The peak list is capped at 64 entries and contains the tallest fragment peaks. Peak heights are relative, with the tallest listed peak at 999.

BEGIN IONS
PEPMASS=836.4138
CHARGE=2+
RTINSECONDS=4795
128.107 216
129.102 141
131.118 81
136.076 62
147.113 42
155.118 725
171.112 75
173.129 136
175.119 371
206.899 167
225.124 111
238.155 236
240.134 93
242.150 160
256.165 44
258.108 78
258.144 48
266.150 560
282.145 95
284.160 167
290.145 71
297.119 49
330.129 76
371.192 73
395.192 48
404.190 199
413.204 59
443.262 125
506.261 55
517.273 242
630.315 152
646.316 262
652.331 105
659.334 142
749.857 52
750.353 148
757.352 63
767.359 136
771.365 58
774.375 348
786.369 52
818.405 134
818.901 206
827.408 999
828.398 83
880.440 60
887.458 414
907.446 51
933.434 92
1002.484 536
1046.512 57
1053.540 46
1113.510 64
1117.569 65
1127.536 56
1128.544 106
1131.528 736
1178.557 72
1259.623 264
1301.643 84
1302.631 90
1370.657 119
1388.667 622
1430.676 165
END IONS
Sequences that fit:
1) [Acetyl]-LQEKEDLQELNDR (0.99)
Elemental formula: C69H114N20O28 | Precursor mass error: +1.1 ppm | Bonds covered: 11 of 12 | Taxon: Homo sapiens | Precursor neutral mass: 1670.813 Da
Interpreted peaks: a1 128.11 | y1 175.12 | int(EK-H2O) 240.13 | int(LQ) 242.15 | a2 256.17 | int(QE) 258.11 | int(EK) 258.14 | b2-H2O 266.15 | b2 284.16 | y2 290.15 | int(LQE) 371.19 | b3-H2O 395.19 | y3 404.19 | b3 413.20 | y4 517.27 | y10(2+) 630.32 | y5 646.32 | b5-H2O 652.33 | y12-H2O(2+) 749.86 | y12-NH3(2+) 750.35 | y6-NH3 757.35 | b6-H2O 767.36 | y6 774.38 | prec-H2O(2+) 827.41 | b7-H2O 880.44 | y7 887.46 | y8 1002.48 | y9-H2O 1113.51 | y9 1131.53 | y10 1259.62 | y11-H2O 1370.66 | y11 1388.67

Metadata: The sample originates from Homo sapiens. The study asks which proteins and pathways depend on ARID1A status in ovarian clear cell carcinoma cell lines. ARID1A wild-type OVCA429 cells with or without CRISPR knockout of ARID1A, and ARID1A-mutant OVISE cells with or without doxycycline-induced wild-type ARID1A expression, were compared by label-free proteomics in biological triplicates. Sample details: strain: OVISE; material: cultured cells; genotype: ARID1A mutant with tet-inducible wild-type ARID1A; treatment: doxycycline (ARID1A induction); dose: 1 µg/ml; time: 96 h; medium: RPMI 1640 with 10% fetal calf serum. The proteins were cleaved with trypsin. For these spectra the fragmentation method was HCD.